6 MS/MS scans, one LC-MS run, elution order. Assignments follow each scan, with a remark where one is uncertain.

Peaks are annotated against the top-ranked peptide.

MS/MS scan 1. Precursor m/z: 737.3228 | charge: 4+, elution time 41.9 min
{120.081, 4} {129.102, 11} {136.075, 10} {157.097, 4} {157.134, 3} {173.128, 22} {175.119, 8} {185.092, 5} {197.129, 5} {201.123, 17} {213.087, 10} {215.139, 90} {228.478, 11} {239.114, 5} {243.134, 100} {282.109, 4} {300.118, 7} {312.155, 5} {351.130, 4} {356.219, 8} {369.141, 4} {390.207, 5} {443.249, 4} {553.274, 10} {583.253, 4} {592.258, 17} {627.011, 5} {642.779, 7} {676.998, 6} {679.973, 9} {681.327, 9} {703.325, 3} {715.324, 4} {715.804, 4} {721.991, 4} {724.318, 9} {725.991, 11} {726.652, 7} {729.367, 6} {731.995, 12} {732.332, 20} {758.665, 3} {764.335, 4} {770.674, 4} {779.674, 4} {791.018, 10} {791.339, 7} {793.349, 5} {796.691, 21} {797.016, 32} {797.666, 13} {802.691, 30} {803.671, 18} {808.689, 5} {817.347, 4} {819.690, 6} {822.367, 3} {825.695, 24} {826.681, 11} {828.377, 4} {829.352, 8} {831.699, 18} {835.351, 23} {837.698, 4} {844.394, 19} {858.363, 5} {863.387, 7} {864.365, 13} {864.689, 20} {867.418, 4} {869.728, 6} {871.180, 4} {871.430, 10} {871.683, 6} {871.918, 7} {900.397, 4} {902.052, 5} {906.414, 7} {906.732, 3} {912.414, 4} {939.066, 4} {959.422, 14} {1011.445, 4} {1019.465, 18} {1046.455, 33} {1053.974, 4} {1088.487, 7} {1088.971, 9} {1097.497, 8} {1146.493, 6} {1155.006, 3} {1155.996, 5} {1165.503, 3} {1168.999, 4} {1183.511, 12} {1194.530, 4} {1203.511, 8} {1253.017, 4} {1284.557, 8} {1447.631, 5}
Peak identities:
175.119  y1 +R
390.207  y3 +SQ
553.274  y4 +Y
681.327  y5 +Q
844.394  y6 +Y
959.422  y7 +D
1046.455  y8 +S
1183.511  y9 +H
592.258  y9 2+
1284.557  y10 +T
642.779  y10 2+
1447.631  y11 +Y
724.318  y11 2+
828.377  y13 2+ +AH
906.414  y14 2+ +R
1019.465  y16 2+ +PE
679.973  y16 3+
1146.493  y18 2+ +SS(ph)
835.351  y20 3+ +PD
864.365  y21 3+ +S
902.052  y22 3+ +I
243.134  b2 +LE
356.219  b3 +I
443.249  b4 +S
1165.503  y9-H2O
583.253  y9-H2O 2+
715.804  y11-NH3 2+
1053.974  y17-H3PO4 2+
1097.497  y18-H3PO4 2+
1155.006  y19-H3PO4 2+
1203.511  y20-H3PO4 2+
215.139  a2
157.097  internal SP-CO
173.128  internal IS-CO
185.092  internal SP
201.123  internal IS
213.087  internal PD
239.114  internal TH
282.109  internal SPD-H2O
300.118  internal SPD
136.075  immonium Y
Leading candidate: LEISPDSS(ph)PERAHYTHSDYQYSQR
Confidence: strong
Mods: phosphorylation on S8; Precursor mass error: +0.1 ppm; Intensity explained: 54%; Protein: Plakophilin-2 (PKP2, Q99959)

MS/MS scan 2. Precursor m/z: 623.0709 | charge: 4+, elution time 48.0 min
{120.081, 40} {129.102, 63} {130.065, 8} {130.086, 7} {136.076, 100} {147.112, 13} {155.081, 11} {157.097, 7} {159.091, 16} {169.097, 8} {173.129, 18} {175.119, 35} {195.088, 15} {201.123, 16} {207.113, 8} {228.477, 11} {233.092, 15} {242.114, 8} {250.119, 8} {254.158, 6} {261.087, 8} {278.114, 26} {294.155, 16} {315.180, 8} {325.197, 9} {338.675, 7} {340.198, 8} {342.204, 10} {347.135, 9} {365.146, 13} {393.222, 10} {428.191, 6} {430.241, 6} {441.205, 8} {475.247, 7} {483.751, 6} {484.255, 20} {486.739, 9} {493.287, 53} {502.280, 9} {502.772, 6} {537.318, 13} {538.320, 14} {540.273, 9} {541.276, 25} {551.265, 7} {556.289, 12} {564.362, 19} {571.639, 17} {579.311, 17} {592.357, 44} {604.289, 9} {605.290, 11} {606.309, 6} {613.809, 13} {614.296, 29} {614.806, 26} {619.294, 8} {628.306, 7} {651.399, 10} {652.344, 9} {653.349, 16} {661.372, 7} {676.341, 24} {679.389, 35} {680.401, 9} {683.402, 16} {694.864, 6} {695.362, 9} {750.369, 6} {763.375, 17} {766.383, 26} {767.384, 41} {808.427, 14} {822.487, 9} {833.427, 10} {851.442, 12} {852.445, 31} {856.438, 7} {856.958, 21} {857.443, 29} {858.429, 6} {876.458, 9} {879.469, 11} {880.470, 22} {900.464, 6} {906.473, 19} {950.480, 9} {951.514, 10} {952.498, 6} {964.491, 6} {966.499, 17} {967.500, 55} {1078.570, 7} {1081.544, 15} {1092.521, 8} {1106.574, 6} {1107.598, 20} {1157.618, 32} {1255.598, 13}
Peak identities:
147.112  y1 +K
430.241  y3 +PW
683.402  y5 +PR
342.204  y5 2+
551.265  y9 2+
1255.598  y11 +PG
628.306  y11 2+
604.289  y16 3+
254.158  b2 +RP
325.197  b3 +A
493.287  b5 +PA
592.357  b6 +V
679.389  b7 +S
340.198  b7 2+
1106.574  b11
694.864  b14 2+ +KPG
129.102  y1-H2O
130.086  y1-NH3
315.180  y2-H2O
207.113  y3-NH3 2+
502.280  y9-H3PO4 2+
1157.618  y11-H3PO4
579.311  y11-H3PO4 2+
619.294  y11-H2O 2+
808.427  y15-H3PO4 2+
856.958  y16-H3PO4 2+
900.464  y17-H3PO4 2+
661.372  b7-H2O
564.362  a6
242.114  internal SPG
428.191  internal PGSW
556.289  internal PGSWK
159.091  immonium W
695.362  b14 2+ isotope
Leading candidate: RPAPAVSPGSWKPGPPGS(ph)PRPWK
Confidence: strong
Mods: phosphorylation on S18; Precursor mass error: +0.6 ppm; Intensity explained: 33%; Protein: Chromosome alignment-maintaining phosphoprotein 1 (CHAMP1, Q96JM3)

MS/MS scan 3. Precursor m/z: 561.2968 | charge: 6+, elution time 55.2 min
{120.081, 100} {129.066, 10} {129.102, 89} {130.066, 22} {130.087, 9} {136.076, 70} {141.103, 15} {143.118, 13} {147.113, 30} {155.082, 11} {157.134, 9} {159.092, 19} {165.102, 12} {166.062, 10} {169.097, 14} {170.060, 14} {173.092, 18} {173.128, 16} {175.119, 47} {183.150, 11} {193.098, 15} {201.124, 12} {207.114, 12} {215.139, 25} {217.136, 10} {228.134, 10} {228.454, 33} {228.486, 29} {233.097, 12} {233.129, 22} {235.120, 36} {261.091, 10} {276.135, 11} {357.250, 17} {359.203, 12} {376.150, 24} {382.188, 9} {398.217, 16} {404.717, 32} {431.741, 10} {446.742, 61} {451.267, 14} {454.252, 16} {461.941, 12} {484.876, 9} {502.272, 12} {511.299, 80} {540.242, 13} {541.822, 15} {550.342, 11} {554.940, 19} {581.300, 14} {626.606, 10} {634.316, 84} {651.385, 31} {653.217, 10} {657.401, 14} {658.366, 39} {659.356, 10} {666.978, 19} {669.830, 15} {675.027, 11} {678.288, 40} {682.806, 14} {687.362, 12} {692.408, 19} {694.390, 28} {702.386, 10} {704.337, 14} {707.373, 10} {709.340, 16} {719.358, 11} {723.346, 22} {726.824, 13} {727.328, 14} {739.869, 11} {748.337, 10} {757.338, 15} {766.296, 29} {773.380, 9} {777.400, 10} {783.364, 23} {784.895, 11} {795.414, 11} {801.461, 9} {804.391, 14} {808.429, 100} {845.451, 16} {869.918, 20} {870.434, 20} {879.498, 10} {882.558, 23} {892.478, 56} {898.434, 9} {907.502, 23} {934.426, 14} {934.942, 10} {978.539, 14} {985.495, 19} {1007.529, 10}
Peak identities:
175.119  y1 +R
657.401  y6
882.558  y8 +PK
692.408  y13 2+
461.941  y13 3+
540.242  b11 2+
678.288  b13 2+ +FE
726.824  b14 2+ +P
484.876  b14 3+
783.364  b15 2+ +L
120.081  immonium F
727.328  b14 2+ isotope
Leading candidate: RHDSSGSGHSAFEPLVASGVPASFVPKPGSLKR isolated at M+1
Confidence: very weak

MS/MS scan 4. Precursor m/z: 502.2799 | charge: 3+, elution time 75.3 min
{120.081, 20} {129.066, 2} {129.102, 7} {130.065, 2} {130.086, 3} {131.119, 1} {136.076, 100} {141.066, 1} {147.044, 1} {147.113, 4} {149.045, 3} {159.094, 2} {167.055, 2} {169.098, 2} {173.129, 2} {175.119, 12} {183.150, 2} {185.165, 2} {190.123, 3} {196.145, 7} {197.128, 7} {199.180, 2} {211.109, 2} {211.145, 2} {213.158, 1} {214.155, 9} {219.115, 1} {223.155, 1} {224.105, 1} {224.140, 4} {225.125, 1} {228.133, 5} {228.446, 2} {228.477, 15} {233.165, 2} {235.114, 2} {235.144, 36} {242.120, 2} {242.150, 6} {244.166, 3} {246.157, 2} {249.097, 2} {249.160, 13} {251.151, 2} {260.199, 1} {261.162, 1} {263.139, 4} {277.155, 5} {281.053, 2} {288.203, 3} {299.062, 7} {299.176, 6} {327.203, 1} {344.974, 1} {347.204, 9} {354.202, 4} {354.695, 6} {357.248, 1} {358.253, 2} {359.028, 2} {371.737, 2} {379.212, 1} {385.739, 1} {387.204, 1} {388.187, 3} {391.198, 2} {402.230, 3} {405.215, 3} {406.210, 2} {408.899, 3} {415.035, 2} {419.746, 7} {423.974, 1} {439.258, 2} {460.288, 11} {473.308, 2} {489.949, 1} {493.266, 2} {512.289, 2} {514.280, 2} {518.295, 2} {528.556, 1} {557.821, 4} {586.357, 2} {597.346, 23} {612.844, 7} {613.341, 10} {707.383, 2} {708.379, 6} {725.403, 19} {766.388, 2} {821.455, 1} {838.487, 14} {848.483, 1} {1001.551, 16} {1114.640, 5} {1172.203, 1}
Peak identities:
175.119  y1 +R
246.157  y2 +A
347.204  y3 +T
460.288  y4 +L
597.346  y5 +H
299.176  y5 2+
725.403  y6 +Q
838.487  y7 +L
419.746  y7 2+
1001.551  y8 +Y
1114.640  y9 +L
557.821  y9 2+
263.139  b2 +YV
391.198  b3 +Q
708.379  y6-NH3
354.202  y6-H2O 2+
354.695  y6-NH3 2+
821.455  y7-NH3
612.844  y10-H2O 2+
613.341  y10-NH3 2+
235.144  a2
214.155  internal QL-CO
223.155  internal HL-CO
228.133  internal VQ
242.150  internal QL
249.160  internal LY-CO
251.151  internal HL
277.155  internal LY
405.215  internal QLY
518.295  internal QLYL
136.076  immonium Y
Leading candidate: YVQLYLQHLTAR
Confidence: very strong
Mods: none; Precursor mass error: -1.3 ppm; Intensity explained: 67%; Protein: Lamina-associated polypeptide 2, isoform alpha (TMPO, P42166); Peptide ends: one end was not made by the enzyme

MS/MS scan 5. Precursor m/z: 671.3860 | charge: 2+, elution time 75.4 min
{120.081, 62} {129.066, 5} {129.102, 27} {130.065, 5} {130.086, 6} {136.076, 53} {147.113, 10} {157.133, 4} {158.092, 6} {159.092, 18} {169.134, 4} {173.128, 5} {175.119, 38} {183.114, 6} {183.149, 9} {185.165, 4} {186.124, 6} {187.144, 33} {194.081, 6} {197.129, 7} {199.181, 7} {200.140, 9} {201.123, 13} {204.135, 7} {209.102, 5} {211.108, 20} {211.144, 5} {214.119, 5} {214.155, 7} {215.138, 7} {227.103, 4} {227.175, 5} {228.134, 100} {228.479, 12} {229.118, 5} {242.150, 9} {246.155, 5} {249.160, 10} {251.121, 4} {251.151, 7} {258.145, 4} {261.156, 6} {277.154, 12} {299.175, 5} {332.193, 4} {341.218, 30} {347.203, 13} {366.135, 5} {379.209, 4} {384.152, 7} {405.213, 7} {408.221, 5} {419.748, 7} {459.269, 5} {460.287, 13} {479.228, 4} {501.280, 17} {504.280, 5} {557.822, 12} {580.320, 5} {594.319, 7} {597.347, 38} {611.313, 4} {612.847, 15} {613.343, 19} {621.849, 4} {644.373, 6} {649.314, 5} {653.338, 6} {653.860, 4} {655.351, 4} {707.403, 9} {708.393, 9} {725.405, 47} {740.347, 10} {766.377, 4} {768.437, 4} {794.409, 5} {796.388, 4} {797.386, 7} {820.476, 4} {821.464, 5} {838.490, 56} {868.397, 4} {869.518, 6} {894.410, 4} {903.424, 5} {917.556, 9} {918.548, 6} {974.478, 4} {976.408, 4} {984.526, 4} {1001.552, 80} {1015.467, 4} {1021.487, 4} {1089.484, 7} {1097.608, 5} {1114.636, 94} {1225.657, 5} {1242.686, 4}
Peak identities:
175.119  y1 +R
246.155  y2 +A
347.203  y3 +T
460.287  y4 +L
597.347  y5 +H
299.175  y5 2+
725.405  y6 +Q
838.490  y7 +L
419.748  y7 2+
1001.552  y8 +Y
501.280  y8 2+
1114.636  y9 +L
557.822  y9 2+
1242.686  y10 +Q
621.849  y10 2+
228.134  b2 +VQ
341.218  b3 +L
504.280  b4 +Y
158.092  y1-NH3
580.320  y5-NH3
820.476  y7-H2O
821.464  y7-NH3
984.526  y8-NH3
1097.608  y9-NH3
1225.657  y10-NH3
612.847  y10-H2O 2+
613.343  y10-NH3 2+
211.108  b2-NH3
200.140  a2
187.144  internal LT-CO
197.129  internal LT-H2O
214.155  internal QL-CO
215.138  internal LT
242.150  internal QL
249.160  internal LY-CO
251.151  internal HL
277.154  internal LY
379.209  internal LQH
405.213  internal QLY
136.076  immonium Y
Leading candidate: VQLYLQHLTAR
Confidence: very strong
Mods: none; Precursor mass error: +0.7 ppm; Intensity explained: 66%; Protein: Lamina-associated polypeptide 2, isoform alpha (TMPO, P42166); Peptide ends: one end was not made by the enzyme

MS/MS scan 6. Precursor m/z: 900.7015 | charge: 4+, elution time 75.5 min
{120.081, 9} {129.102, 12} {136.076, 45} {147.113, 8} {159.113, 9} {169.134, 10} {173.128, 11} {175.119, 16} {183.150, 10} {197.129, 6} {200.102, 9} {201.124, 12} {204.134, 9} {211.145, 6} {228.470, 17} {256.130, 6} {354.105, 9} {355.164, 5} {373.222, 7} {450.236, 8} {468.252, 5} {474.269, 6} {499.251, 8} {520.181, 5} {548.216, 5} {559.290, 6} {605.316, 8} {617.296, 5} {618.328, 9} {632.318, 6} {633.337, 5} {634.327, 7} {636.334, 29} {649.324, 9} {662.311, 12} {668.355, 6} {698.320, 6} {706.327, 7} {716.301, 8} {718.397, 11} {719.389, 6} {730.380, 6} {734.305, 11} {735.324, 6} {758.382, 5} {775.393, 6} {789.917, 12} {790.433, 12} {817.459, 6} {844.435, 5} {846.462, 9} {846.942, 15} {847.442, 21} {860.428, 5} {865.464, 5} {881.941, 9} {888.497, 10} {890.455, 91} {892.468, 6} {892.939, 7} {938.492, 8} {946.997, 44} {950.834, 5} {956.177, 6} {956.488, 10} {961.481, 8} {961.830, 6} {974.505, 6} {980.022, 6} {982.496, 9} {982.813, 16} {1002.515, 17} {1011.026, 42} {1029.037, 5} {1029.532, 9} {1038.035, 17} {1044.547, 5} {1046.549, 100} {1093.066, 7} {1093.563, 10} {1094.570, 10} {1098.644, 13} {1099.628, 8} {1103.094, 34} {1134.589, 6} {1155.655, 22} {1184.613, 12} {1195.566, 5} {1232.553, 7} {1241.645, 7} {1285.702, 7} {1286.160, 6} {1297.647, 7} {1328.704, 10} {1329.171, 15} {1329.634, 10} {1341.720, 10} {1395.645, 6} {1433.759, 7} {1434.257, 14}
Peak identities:
175.119  y1 +R
633.337  y10 2+
789.917  y13 2+ +GQQ
846.942  y14 2+ +N
890.455  y15 2+ +S
946.997  y16 2+ +I
1011.026  y17 2+ +Q
1046.549  y18 2+ +A
1103.094  y19 2+ +I
1184.613  y20 2+ +Y
1241.645  y21 2+ +N
1433.759  y25 2+
956.177  y25 3+
354.105  b3 +SVS(ph)
734.305  b7
1232.553  b12
1395.645  b13 +Y
881.941  y15-NH3 2+
938.492  y16-NH3 2+
1002.515  y17-NH3 2+
1038.035  y18-NH3 2+
1094.570  y19-NH3 2+
256.130  b3-H3PO4
520.181  b5-H2O
636.334  b7-H3PO4
716.301  b7-H2O
846.462  b9-H3PO4
1134.589  b12-H3PO4
1297.647  b13-H3PO4
159.113  a2
169.134  internal PV-CO
173.128  internal LS-CO
183.150  internal PL-CO
197.129  internal PV
200.102  internal AQ
201.124  internal LS
211.145  internal PL
499.251  internal PLSSN
662.311  internal PLSSNY
136.076  immonium Y
847.442  y14 2+ isotope
1434.257  y25 2+ isotope
Leading candidate: SVS(ph)PSPVPLSSNYIAQISNGQQLMSQPQLHRR
Confidence: moderate
Could also be: S(ph)VSPSPVPLSSNYIAQISNGQQLMSQPQLHRR (very weak)
Localization is not certain.
Protein: Kinesin-like protein KIF23 (KIF23, Q02241)

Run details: Sample from Homo sapiens. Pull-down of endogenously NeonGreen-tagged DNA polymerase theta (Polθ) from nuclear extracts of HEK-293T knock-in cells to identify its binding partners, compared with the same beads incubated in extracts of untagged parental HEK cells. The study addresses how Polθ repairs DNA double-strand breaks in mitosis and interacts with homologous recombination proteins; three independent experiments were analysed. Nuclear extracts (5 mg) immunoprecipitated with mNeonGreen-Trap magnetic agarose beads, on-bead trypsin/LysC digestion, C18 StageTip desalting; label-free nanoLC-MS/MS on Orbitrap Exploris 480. Experimental condition: strain: HEK-293T; material: nuclear extract; extract: mNeonGreen-Trap immunoprecipitation. Protease used: trypsin. Run on Orbitrap Exploris 480, fragmented with HCD.